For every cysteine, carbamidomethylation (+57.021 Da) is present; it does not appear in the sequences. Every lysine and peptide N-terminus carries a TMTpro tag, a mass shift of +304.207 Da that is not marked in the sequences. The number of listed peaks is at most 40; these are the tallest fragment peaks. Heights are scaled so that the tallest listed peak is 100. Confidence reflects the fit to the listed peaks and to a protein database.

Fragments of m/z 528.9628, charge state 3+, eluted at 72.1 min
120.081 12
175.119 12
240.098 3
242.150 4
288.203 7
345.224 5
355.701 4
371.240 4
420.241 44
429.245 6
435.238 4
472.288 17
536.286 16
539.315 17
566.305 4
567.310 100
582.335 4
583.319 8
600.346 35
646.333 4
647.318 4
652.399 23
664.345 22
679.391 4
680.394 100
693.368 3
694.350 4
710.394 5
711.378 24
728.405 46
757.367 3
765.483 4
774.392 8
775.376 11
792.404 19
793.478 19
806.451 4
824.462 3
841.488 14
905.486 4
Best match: DFLLQQTM(+15.99)LR [confident]
Molecular formula: C64[13C]7H118N16[15N]2O20S; Precursor error: -0.0 ppm; From protein: Lactoylglutathione lyase (Glo1, Q6P7Q4); Position in protein: 29-38; Order not fixed by the main ion series: none
Matched peaks: 680.394 b3; 567.310 b2; 728.405 y6-CH4SO; 420.241 b1; 600.346 y5-CH4SO; 652.399 a3; 664.345 y5; 792.404 y6; 793.478 b4; 539.315 a2; 472.288 y4-CH4SO; 536.286 y4; 841.488 y7-CH4SO; 120.081 immonium F; 175.119 y1; 775.376 y6-NH3; 583.319 y9(2+); 774.392 y6-H2O; 288.203 y2; 905.486 y7; 765.483 a4; 435.238 y3; 646.333 y5-H2O; 242.150 LQ internal; 371.240 y3-CH4SO; 647.318 y5-NH3

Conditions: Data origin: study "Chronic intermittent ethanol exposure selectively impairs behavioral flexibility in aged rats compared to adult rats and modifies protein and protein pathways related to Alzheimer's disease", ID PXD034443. The analysed material came from Rattus norvegicus. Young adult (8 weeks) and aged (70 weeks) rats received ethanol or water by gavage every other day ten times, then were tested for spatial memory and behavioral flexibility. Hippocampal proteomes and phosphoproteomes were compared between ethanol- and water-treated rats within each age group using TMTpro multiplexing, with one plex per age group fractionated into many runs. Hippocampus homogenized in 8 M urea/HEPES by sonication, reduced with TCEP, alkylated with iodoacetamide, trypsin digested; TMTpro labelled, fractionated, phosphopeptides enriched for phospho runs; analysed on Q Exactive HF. Experimental condition: material: hippocampus; time: aged (70 weeks old at start); tmt mix: ethanol gavage and water gavage rats; fraction: 12. Proteins were cut into peptides with trypsin. Instrument | Q Exactive HF.